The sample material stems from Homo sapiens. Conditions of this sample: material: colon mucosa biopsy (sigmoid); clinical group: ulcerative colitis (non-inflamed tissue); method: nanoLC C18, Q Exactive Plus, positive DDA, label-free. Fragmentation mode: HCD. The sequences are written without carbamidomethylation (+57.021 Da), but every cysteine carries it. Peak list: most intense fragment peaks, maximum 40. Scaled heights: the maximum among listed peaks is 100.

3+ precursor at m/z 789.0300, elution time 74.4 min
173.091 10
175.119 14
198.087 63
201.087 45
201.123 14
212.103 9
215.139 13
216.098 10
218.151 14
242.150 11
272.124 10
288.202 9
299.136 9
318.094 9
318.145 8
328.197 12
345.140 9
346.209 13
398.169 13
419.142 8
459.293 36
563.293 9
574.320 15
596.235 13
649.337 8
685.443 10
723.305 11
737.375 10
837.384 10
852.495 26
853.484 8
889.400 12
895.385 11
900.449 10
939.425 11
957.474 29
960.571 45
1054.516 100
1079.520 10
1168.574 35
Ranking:
- GSAEAATSDDYKNPGYYDIQAK isolated at M+1 | high, 90%
Chemical formula: C102H150N26O39 | Share of listed intensity explained: 72% | Order not shown by the fragments: G1-A3, T7-K12, A21-K22
Fragment annotation:
- 218.151: y2
- 346.209: y3
- 459.293: y4
- 574.320: y5
- 737.375: y6
- 900.449: y7
- 957.474: y8
- 1054.516: y9
- 1168.574: y10
- 939.425: y16++
- 216.098: b3
- 345.140: b4
- 201.123: y2-NH3
- 328.197: y3-H2O
- 198.087: b3-H2O
- 398.169: b5-H2O
- 173.091: internal AT
- 201.087: internal AE
- 212.103: internal NP
- 242.150: internal IQ
- 272.124: internal AEA
- 318.094: internal SDD
- 318.145: internal PGY
- 419.142: internal TSDD
- 596.235: internal PGYYD